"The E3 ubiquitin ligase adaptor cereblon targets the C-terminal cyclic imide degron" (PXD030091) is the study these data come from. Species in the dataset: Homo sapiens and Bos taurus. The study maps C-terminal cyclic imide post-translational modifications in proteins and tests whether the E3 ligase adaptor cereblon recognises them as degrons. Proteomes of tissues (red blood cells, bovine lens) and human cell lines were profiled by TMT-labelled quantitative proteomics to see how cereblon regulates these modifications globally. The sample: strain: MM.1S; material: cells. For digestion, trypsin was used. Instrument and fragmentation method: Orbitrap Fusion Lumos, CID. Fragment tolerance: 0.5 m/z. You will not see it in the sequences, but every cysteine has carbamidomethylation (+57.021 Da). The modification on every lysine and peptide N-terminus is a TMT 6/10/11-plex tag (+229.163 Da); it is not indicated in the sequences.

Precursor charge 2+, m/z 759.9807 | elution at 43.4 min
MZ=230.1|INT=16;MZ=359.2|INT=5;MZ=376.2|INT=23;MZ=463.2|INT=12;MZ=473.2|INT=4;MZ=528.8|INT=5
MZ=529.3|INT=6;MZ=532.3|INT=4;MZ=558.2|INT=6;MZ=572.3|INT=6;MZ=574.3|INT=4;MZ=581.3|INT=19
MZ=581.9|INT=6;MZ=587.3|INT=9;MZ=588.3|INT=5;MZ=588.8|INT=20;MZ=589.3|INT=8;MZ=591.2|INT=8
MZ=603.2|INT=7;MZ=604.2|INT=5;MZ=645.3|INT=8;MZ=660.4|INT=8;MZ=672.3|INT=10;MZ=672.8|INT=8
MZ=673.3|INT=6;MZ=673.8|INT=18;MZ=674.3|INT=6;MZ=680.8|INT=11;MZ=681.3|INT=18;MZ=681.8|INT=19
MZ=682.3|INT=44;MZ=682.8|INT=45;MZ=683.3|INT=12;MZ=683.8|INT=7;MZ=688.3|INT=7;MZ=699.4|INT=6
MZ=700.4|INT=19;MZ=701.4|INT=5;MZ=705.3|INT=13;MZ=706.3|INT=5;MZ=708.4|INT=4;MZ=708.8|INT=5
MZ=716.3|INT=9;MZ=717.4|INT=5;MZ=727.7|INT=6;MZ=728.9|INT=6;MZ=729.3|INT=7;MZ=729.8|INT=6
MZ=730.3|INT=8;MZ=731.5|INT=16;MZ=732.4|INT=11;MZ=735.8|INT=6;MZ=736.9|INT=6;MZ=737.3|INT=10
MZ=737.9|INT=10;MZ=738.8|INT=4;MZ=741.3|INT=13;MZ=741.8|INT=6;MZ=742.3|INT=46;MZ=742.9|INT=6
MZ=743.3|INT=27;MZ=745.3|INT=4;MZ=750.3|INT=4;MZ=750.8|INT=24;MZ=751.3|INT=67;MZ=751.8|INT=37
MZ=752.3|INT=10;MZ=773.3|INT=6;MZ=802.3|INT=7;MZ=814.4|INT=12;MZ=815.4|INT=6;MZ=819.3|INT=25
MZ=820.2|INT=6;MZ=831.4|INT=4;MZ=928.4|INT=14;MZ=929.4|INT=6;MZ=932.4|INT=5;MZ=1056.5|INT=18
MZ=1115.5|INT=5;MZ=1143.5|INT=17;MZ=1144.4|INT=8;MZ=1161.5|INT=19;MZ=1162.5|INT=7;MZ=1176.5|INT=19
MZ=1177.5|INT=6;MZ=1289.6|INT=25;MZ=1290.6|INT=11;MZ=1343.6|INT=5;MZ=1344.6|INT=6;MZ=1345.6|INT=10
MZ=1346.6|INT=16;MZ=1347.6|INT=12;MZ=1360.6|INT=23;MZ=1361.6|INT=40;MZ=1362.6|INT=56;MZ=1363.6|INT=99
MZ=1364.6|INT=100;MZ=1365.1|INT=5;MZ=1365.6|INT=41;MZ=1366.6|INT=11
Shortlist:
  LKNNQSK, very likely
Matched intensity: 29% | Bonds covered: 6 of 6 | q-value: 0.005 | Neutral mass: 1517.947 Da
Explained peaks:
359.2	y(1)-17
376.2	y(1)
463.2	y(2)
574.3	y(3)-17
588.8	y(6)^2+
591.2	y(3)
672.3	a(2)
682.3	b(2)-18
688.3	y(4)-17
700.4	b(2)
701.4	b(2) isotope
705.3	y(4)
706.3	y(4) isotope
751.3	precursor-18^2+
751.8	precursor-17^2+
802.3	y(5)-17
814.4	b(3)
815.4	b(3) isotope
819.3	y(5)
820.2	y(5) isotope
928.4	b(4)
929.4	b(4) isotope
1056.5	b(5)
1115.5	a(6)
1143.5	b(6)
1144.4	b(6) isotope
1176.5	y(6)
1177.5	y(6) isotope